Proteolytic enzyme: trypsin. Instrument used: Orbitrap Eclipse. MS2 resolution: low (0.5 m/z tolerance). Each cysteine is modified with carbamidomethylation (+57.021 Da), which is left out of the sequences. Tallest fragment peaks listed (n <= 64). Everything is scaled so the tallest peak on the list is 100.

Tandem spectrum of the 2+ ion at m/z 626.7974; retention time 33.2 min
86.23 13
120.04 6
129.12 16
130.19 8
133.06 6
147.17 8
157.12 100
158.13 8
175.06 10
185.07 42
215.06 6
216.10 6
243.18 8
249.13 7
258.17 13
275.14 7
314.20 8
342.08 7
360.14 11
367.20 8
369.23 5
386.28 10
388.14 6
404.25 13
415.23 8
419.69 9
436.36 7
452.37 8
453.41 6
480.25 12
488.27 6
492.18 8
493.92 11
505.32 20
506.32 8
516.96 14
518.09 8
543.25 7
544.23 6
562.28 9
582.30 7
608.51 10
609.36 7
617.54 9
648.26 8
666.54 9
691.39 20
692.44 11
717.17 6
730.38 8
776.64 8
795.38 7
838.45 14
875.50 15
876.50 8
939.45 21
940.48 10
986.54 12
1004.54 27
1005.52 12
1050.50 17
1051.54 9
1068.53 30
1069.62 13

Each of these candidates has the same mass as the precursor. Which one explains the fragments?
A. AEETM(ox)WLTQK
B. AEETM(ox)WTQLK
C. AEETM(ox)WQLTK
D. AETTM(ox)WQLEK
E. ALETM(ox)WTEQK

Option E, ALETM(ox)WTEQK.

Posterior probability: 0.99
Annotation:
imm L/I	86.23
y1-H2O	129.12
y1	147.17
a2	157.12
b2	185.07
y2-NH3	258.17
y2	275.14
b3	314.20
y3-H2O	386.28
y3	404.25
b4	415.23
y6++	419.69
y4-NH3	488.27
y4	505.32
y4 isotope	506.32
b5	562.28
y9-H2O++	582.30
y5	691.39
y5 isotope	692.44
b6-H2O	730.38
y6	838.45
y7	939.45
y7 isotope	940.48
y8-H2O	1050.50
y8-H2O isotope	1051.54
y8	1068.53
y8 isotope	1069.62